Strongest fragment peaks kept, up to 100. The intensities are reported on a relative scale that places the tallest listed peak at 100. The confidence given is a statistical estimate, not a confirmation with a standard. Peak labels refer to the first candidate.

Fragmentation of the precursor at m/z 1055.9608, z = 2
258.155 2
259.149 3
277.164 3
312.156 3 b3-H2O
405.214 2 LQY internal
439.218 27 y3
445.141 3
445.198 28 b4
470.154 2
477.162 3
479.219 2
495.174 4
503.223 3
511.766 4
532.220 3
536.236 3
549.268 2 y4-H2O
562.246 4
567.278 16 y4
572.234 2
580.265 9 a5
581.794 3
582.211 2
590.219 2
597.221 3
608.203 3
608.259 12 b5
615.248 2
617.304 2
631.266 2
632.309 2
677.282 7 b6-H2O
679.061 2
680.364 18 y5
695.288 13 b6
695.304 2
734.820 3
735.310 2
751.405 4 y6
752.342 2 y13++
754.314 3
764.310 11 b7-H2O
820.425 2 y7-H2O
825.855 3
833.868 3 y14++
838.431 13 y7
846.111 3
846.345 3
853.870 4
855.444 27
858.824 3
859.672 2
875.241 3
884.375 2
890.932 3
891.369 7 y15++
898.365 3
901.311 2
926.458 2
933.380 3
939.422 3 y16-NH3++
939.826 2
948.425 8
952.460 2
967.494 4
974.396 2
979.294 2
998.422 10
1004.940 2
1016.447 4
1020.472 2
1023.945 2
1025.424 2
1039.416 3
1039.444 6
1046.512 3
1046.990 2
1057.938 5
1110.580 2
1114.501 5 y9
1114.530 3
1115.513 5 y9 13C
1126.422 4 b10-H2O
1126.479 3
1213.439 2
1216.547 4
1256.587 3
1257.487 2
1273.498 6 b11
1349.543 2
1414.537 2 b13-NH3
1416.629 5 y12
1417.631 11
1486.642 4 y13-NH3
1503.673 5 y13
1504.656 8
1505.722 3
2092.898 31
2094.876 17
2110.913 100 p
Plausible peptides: {"DTLDYSSNTM[Oxidation]ESALQYEK": 0.99}
Modifications: oxidation on M10; Precursor error: +1.0 ppm; Intensity explained: 52%; Bonds covered: 10 of 17; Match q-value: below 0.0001; Protein: Cysteine--tRNA ligase, cytoplasmic (CARS1, P49589); Protein positions: 440-457; Species: Homo sapiens; Observed mass: 2109.907 Da; Order not shown by the fragments: D1-L3, S7-T9, M10-E11, Y16-K18

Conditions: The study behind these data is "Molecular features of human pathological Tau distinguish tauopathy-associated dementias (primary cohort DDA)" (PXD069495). The sample was obtained from Homo sapiens. The sample: material: cerebral cortex; clinical group: Alzheimer disease; extract: sarkosyl-insoluble fraction. Cleaved with trypsin. The spectra were recorded on timsTOF Pro.